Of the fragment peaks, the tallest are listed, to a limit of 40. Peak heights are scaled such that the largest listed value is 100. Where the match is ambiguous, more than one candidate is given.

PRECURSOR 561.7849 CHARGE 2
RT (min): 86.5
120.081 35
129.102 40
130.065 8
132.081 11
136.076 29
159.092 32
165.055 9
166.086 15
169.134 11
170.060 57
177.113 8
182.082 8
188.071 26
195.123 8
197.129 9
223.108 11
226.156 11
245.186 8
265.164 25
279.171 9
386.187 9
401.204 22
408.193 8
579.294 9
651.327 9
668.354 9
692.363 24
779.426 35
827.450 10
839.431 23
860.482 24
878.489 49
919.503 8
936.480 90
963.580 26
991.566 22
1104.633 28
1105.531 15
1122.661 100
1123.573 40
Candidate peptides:
  WPFYKPVDA (99%)
Mods: none
Chemical formula: C57H75N11O13
Mass error: +0.6 ppm
Fragment ions:
120.08 immonium F
136.08 immonium Y
159.09 immonium W
401.20 y4
408.19 PFY internal
692.36 y6
839.43 y7
936.48 y8

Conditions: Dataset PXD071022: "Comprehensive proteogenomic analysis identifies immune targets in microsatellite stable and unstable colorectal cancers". The material is from Homo sapiens. Recorded for this sample: material: primary tumor tissue (colon); clinical group: colorectal adenocarcinoma; extract: HLA class I peptides (W6/32 immunoprecipitation). No protease digestion was performed before the peptides were measured. Source instrument: Orbitrap Ascend.